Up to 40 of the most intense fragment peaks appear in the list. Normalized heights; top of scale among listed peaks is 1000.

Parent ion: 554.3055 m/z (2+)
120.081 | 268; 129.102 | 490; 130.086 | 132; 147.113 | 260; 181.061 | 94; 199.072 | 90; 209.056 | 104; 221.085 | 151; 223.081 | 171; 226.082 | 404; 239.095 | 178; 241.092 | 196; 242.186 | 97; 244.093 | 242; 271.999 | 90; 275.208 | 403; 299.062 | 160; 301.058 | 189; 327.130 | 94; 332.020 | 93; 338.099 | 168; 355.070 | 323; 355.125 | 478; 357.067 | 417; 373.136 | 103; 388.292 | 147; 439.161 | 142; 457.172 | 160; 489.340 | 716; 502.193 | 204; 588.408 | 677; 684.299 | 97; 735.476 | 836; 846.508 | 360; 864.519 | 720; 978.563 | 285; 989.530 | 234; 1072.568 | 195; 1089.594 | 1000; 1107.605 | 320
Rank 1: ENEFVTIKK (confidence 65%); ENEFVTLKK (confidence 30%)
Mass alone cannot separate the I and L versions.
Peak labels, assuming the first:
120.081 | 268 Imm-F; 129.102 | 490 y1-H2O; 130.086 | 132 y1-NH3; 147.113 | 260 y1; 181.061 | 94 unassigned; 199.072 | 90 unassigned; 209.056 | 104 unassigned; 221.085 | 151 unassigned; 223.081 | 171 unassigned; 226.082 | 404 b2-H2O; 239.095 | 178 unassigned; 241.092 | 196 unassigned; 242.186 | 97 internal IK; 244.093 | 242 b2; 271.999 | 90 unassigned; 275.208 | 403 y2; 299.062 | 160 unassigned; 301.058 | 189 unassigned; 327.130 | 94 unassigned; 332.020 | 93 unassigned; 338.099 | 168 unassigned; 355.070 | 323 unassigned; 355.125 | 478 b3-H2O; 357.067 | 417 unassigned; 373.136 | 103 b3; 388.292 | 147 y3; 439.161 | 142 unassigned; 457.172 | 160 unassigned; 489.340 | 716 y4; 502.193 | 204 b4-H2O; 588.408 | 677 y5; 684.299 | 97 unassigned; 735.476 | 836 y6; 846.508 | 360 y7-H2O; 864.519 | 720 y7; 978.563 | 285 y8; 989.530 | 234 unassigned; 1072.568 | 195 unassigned; 1089.594 | 1000 unassigned; 1107.605 | 320 precursor

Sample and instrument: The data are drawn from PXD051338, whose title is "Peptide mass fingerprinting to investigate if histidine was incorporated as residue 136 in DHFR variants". The biological source of the sample is Escherichia coli. Conditions of this sample: material: SDS-PAGE gel band of in vitro translated DHFR (PURE system); extract: in-gel Asp-N digest. Peptides were generated by digestion with Asp-N. The instrument used was Orbitrap Exploris 480.